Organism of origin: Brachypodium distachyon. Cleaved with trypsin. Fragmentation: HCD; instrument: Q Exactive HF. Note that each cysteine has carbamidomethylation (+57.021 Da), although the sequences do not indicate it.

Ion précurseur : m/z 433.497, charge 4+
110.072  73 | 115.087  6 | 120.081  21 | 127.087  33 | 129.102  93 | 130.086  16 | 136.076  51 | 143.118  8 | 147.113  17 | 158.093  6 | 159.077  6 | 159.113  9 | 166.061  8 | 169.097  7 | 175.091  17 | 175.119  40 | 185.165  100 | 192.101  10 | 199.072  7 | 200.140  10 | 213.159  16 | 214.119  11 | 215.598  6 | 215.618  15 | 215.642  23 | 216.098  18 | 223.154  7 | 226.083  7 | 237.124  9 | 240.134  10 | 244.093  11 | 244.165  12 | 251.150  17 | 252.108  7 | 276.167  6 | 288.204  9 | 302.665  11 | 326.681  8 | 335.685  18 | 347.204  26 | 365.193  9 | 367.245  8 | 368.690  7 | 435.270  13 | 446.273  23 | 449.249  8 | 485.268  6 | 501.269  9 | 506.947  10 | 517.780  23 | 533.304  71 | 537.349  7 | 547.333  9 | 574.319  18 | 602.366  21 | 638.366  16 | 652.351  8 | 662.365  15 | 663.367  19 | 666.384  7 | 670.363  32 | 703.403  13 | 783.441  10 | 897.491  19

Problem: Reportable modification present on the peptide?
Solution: None to report.

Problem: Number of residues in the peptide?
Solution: 15 amino acid residues.

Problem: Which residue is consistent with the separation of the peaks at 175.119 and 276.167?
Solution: The difference is 101.048, which corresponds to threonine (T), residue mass 101.048.

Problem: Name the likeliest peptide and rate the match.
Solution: LVNEKLHNLHSVATR
How sure: near certain

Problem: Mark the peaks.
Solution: 110.072 immonium H, 158.093 y1-NH3, 175.119 y1, 185.165 a2, 213.159 b2, 214.119 internal-VN, 216.098 internal-NE-CO, 223.154 internal-LH-CO, 226.083 internal-NE-H2O, 244.093 internal-NE, 251.150 internal-LH, 252.108 internal-HN, 276.167 y2, 326.681 y6-H2O++, 335.685 y6++, 347.204 y3, 365.193 internal-LHN, 446.273 y4, 449.249 y8++, 485.268 internal-NEKL, 506.947 y13+++, 517.780 y9++, 533.304 y5, 574.319 y10++, 638.366 y11++, 652.351 y6-H2O, 670.363 y6, 783.441 y7, 897.491 y8

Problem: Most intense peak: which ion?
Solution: That peak, m/z 185.165, is a2: the first 2 residues (LV), charge 1+, minus CO.

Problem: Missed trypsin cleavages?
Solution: Yes: after K5 (1 in all).

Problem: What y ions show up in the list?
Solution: y1, y2, y3, y4, y5, y6, y7, y8, y9, y10, y11 and y13.

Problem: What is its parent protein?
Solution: Ferritin (LOC100837024, I1IV67), residues 182 to 196.